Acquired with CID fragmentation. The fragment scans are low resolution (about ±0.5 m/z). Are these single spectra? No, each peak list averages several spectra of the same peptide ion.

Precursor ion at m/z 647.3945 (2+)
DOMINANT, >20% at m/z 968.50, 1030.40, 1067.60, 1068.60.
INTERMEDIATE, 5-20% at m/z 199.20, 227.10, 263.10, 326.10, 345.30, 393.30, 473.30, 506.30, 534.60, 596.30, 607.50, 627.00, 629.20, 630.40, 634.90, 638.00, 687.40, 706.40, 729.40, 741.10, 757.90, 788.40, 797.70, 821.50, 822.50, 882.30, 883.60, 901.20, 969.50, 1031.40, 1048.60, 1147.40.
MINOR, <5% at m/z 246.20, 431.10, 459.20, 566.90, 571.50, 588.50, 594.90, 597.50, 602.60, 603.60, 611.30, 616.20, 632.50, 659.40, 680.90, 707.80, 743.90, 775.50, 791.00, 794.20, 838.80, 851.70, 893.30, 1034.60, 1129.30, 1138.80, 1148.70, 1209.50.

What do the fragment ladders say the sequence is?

The uncharged mass of the precursor at m/z 647.3945 (2+) is 1292.774 Da.

Starting from water plus a proton (19.018), the y series reads from the C-terminus:
y2 246.20: +227.18 = possibly A + R, or K/Q + V, or L/I + N (order not shown)
y3 393.30: +147.10 = F
y4 506.30: +113.00 = L/I
y5 607.50: +101.20 = T
y6 706.40: +98.90 = V
y7 821.50: +115.10 = D
y8 968.50: +147.00 = F
y9 1067.60: +99.10 = V
MH+ - last y ion: 226.18 = possibly E + P, or L/I + L/I (order not shown)

b series, read from the N-terminus, starting from a proton (1.007):
b2 227.10: +226.09 = possibly E + P, or L/I + L/I (order not shown)
b3 326.10: +99.00 = V
b4 473.30: +147.20 = F
b6 687.40: +214.10 = possibly D + V, or L/I + T (order not shown)
b7 788.40: +101.00 = T
b9 1048.60: +260.20 = possibly E + M, or F + L/I, or L/I + M(+15.99), or P + Y (order not shown)
Last b ion to whole peptide (MH+, less water): 227.17 = possibly A + R, or K/Q + V, or L/I + N (order not shown)

Combined: [226.09 Da]VFDVTLF[227.18 Da]. These steps give only the mass of each gap. Any L could be I.

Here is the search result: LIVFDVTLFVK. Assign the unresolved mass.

226.09 = LI (calculated 226.168)
227.18 = VK (calculated 227.163)
Whole peptide: calculated 1292.774 Da, measured 1292.774.

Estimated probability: 99%
Identified fragments:
m/z 246.20: y2
m/z 393.30: y3
m/z 506.30: y4
m/z 607.50: y5
m/z 706.40: y6
m/z 821.50: y7
m/z 968.50: y8
m/z 1067.60: y9
m/z 534.60: y9^2+
m/z 227.10: b2
m/z 326.10: b3
m/z 473.30: b4
m/z 687.40: b6
m/z 788.40: b7
m/z 1048.60: b9
m/z 883.60: b8-18
m/z 199.20: a2
m/z 659.40: a6
m/z 822.50: y7 isotope
m/z 969.50: y8 isotope
m/z 1068.60: y9 isotope